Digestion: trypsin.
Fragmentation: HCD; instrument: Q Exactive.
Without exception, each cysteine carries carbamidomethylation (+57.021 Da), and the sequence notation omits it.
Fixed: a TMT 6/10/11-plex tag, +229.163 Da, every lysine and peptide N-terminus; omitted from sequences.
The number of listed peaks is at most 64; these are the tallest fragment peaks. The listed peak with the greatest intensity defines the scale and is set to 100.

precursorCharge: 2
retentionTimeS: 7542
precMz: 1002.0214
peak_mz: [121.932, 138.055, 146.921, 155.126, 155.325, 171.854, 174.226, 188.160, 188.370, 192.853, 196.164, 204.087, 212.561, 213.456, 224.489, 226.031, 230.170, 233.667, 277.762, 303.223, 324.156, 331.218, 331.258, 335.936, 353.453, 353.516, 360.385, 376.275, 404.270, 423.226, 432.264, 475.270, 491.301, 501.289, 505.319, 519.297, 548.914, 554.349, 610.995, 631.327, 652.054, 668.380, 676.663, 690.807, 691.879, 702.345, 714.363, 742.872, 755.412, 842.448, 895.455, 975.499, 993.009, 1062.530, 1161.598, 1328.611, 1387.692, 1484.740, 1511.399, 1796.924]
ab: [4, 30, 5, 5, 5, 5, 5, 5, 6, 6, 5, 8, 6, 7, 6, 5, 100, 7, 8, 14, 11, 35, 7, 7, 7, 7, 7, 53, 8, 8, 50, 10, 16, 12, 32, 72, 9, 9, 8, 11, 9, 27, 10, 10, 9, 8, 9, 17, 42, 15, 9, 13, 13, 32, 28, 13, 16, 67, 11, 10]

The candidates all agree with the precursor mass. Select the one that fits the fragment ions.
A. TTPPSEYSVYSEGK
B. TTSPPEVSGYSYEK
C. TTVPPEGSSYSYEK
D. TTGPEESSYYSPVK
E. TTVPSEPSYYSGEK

The answer is TTSPPEVSGYSYEK, option B.

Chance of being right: 0.99
Fragment annotation:
m/z 230.170: tag ion
m/z 303.223: a1
m/z 324.156: internal PPE
m/z 331.218: b1
m/z 376.275: y1
m/z 404.270: a2
m/z 423.226: internal PPEV
m/z 432.264: b2
m/z 491.301: a3
m/z 501.289: b3-H2O
m/z 505.319: y2
m/z 519.297: b3
m/z 668.380: y3
m/z 742.872: y11 2+
m/z 755.412: y4
m/z 842.448: b6
m/z 975.499: y6
m/z 993.009: prec-H2O 2+
m/z 1062.530: y7
m/z 1161.598: y8
m/z 1387.692: y10
m/z 1484.740: y11